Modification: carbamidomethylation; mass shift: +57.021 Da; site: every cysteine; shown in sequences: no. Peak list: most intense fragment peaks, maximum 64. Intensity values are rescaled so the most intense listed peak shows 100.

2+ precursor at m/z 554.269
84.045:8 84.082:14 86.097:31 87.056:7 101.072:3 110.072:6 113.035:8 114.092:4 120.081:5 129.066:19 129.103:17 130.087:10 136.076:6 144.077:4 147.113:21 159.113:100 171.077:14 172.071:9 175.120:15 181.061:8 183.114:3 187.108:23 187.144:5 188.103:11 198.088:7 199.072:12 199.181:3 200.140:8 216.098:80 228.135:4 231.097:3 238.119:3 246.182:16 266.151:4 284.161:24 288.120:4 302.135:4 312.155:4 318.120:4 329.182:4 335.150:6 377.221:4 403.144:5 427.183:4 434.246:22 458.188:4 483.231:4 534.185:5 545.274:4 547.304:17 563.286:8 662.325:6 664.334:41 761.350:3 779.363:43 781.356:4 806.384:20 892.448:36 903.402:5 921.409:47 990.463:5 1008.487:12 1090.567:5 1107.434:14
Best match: TNLDTEGMVK - firm
Modified residues: none
Theoretical neutral mass: 1106.5278 Da
Intensity explained: 50%
Protein match: Dihydrolipoyl dehydrogenase (SMACR_08297, A0A8S8ZJB7)
Position in protein: 427-436
Species: Sordaria macrospora
Measured neutral mass: 1106.523 Da
Peak identities: 147.113 = y1, 246.182 = y2, 377.221 = y3, 434.246 = y4, 563.286 = y5, 664.334 = y6, 779.363 = y7, 892.448 = y8, 216.098 = b2, 329.182 = b3, 129.103 = y1-H2O, 130.087 = y1-NH3, 761.350 = y7-H2O, 198.088 = b2-H2O, 199.072 = b2-NH3, 312.155 = b3-NH3, 427.183 = b4-NH3, 188.103 = a2, 200.140 = internal-NL-CO, 228.135 = internal-NL, 231.097 = internal-TE, 288.120 = internal-TEG, 403.144 = internal-DTEG, 84.045 = imm. E-H2O, 84.082 = imm. K-NH3, 86.097 = imm. L/I, 87.056 = imm. N

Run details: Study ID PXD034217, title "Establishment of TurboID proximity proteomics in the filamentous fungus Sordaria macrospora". This sample is of Sordaria macrospora origin. Conditions of this sample: material: mycelium; medium: Sordaria Westergaard's medium with 50 nM biotin and 40 mg/L arginine; time: 4 days growth; treatment: biotin boost 10 µM, 30 min; extract: biotin affinity purification (Strep-Tactin). Proteolysis: trypsin. These spectra were measured on Q Exactive HF. Fragments with a clear isotope pattern were recalculated as singly charged ions.